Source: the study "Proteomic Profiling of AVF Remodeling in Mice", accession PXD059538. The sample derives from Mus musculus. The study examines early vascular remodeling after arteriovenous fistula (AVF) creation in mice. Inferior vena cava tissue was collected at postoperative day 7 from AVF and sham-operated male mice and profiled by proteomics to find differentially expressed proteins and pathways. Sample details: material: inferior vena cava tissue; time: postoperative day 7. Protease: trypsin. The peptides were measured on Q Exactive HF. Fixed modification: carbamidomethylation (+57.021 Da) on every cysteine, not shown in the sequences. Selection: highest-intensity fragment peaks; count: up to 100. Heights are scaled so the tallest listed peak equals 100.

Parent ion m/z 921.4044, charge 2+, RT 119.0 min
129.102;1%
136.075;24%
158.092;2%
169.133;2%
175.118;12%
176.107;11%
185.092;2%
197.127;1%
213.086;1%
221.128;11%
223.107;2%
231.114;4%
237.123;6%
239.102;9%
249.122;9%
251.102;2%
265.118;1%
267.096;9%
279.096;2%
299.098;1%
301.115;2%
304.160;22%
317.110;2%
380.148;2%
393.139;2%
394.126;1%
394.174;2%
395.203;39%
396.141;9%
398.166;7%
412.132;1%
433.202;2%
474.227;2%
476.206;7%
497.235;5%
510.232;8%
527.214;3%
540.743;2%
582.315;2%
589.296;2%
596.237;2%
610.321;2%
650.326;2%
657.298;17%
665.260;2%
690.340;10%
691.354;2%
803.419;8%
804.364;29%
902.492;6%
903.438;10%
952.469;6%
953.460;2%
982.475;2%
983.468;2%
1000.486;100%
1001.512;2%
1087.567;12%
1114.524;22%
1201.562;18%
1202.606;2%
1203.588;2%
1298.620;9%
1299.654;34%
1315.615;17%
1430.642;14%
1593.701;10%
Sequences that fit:
1) FTYDNSNPVFFDGYR (prob. 90%)
Modifications: none | Theoretical neutral mass: 1840.8057 Da | Precursor error: -6.2 ppm | Bond coverage: 12 of 14 | Species: Mus musculus | Residues the ladder does not order: F1-T2, G13-Y14
Matched peaks:
m/z 136.075: Imm-Y
m/z 158.092: y1-NH3
m/z 169.133: internal PV-CO
m/z 175.118: y1
m/z 197.127: internal PV
m/z 221.128: a2
m/z 231.114: b2-H2O
m/z 237.123: internal TY-CO
m/z 249.122: b2
m/z 251.102: internal YD-CO
m/z 265.118: internal TY
m/z 279.096: internal YD
m/z 299.098: internal DNS-H2O
m/z 317.110: internal DNS
m/z 380.148: internal TYD
m/z 393.139: internal YDN
m/z 394.174: b3-H2O
m/z 395.203: y3
m/z 510.232: y4
m/z 527.214: b4
m/z 657.298: y5
m/z 804.364: y6
m/z 903.438: y7
m/z 982.475: y8-H2O
m/z 983.468: y8-NH3
m/z 1000.486: y8
m/z 1114.524: y9
m/z 1201.562: y10
m/z 1315.615: y11
m/z 1430.642: y12
m/z 1593.701: y13